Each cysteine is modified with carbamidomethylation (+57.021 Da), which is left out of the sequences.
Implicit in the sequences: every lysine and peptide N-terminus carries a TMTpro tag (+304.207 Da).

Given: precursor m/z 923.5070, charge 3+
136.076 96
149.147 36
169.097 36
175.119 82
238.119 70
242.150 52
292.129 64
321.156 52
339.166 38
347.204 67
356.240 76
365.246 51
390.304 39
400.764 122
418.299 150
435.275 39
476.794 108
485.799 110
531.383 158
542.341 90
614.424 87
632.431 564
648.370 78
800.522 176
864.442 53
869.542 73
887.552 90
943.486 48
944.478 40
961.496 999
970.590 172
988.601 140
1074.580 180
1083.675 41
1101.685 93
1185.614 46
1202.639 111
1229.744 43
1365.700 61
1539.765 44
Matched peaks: y1 at 175.119 | y3 at 347.204 | y6 at 648.370 | y8 at 864.442 | y9 at 961.496 | y10 at 1074.580 | y11 at 1202.639 | y12 at 1365.700 | y14 at 1539.765 | b1 at 418.299 | b2 at 531.383 | b3 at 632.431 | b5 at 800.522 | b6 at 887.552 | b7 at 988.601 | b8 at 1101.685 | b9 at 1229.744 | y9-H2O at 943.486 | y9-NH3 at 944.478 | y11-NH3 at 1185.614 | b3-H2O at 614.424 | b6-H2O at 869.542 | b7-H2O at 970.590 | b8-H2O at 1083.675 | a1 at 390.304 | int(PA) at 169.097 | int(LQ) at 242.150 | int(YQ) at 292.129 | Imm-Y at 136.076
Peptide call: ILTPASTLQSSYQIPSETSITAR
How sure: near certain
Mods: only the fixed ones; Elemental formula: C115[13C]7H203N29[15N]2O41; Monoisotopic mass: 2767.4928 Da; Share of listed intensity explained: 83%; Bonds covered: 16 of 22; Measured neutral mass: 2767.499 Da; Stretches of unproven order: P4-A5, S16-E17, T18-I20, T21-A22

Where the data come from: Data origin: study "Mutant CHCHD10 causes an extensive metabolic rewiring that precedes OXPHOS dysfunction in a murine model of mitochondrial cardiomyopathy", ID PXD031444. This one is from Mus musculus. Digestion protease: trypsin. Instrument and fragmentation method: Orbitrap Fusion Lumos, HCD.